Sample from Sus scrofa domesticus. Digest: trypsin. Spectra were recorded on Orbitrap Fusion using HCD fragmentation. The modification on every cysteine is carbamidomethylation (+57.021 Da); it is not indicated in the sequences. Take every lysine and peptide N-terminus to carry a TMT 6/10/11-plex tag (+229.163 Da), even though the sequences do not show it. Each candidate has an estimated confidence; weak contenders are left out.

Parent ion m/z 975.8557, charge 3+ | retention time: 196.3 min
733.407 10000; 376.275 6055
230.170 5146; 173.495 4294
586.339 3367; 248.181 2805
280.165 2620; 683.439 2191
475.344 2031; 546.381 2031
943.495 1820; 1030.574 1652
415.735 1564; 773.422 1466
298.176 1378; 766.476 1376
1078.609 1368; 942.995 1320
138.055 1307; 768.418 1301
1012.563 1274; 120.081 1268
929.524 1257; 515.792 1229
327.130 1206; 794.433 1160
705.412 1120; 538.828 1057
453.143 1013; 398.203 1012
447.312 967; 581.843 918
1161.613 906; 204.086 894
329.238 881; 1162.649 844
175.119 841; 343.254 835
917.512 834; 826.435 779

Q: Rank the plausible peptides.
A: VEGAFPVTMLPGDGVGPELM[+15.9949]HAVK
Confidence: 0.98

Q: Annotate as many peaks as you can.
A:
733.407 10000 [b5+]; 376.275 6055 [y1+]
230.170 5146 [intact tag]; 173.495 4294 [?]
586.339 3367 [b4+]; 248.181 2805 [?]
280.165 2620 [int(PVT-H2O)]; 683.439 2191 [y4+]
475.344 2031 [y2+]; 546.381 2031 [y3+]
943.495 1820 [?]; 1030.574 1652 [b8+]
415.735 1564 [?]; 773.422 1466 [?]
298.176 1378 [int(PVT)]; 766.476 1376 [y5-CH4SO+]
1078.609 1368 [?]; 942.995 1320 [?]
138.055 1307 [?]; 768.418 1301 [?]
1012.563 1274 [b8-H2O+]; 120.081 1268 [imm F]
929.524 1257 [b7+]; 515.792 1229 [?]
327.130 1206 [int(PGDG)]; 794.433 1160 [y14-CH4SO++]
705.412 1120 [a5+]; 538.828 1057 [?]
453.143 1013 [?]; 398.203 1012 [?]
447.312 967 [?]; 581.843 918 [?]
1161.613 906 [b9+]; 204.086 894 [?]
329.238 881 [b1+]; 1162.649 844 [?]
175.119 841 [?]; 343.254 835 [?]
917.512 834 [?]; 826.435 779 [y14++]